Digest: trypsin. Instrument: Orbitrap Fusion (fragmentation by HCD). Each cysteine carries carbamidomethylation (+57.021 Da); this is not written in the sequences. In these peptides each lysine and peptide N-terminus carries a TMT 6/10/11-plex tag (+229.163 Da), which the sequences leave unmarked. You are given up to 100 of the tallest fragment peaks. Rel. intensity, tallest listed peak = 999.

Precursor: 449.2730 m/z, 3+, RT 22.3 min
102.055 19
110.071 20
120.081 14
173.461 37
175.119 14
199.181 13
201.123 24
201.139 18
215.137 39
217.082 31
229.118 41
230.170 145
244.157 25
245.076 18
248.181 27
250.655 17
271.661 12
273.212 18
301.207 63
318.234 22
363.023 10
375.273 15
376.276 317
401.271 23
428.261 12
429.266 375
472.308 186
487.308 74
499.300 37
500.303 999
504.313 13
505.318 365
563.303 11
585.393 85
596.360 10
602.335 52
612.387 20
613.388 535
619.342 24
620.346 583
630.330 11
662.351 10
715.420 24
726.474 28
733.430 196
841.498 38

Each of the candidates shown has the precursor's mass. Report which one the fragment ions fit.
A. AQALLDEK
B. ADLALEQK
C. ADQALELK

Which one? A, AQALLDEK. Count the b and y ions that match: 10 for A, 2 for B and 2 for C.

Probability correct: 0.99
Fragment ions: 376.276 y1 | 505.318 y2 | 620.346 y3 | 733.430 y4 | 301.207 b1 | 429.266 b2 | 500.303 b3 | 613.388 b4 | 726.474 b5 | 841.498 b6 | 487.308 y2-H2O | 244.157 y2-H2O(2+) | 602.335 y3-H2O | 715.420 y4-H2O | 596.360 b4-NH3 | 273.212 a1 | 401.271 a2 | 472.308 a3 | 585.393 a4 | 201.123 int. LD-CO | 217.082 int. DE-CO | 229.118 int. LD | 245.076 int. DE | 102.055 E immonium | 230.170 whole tag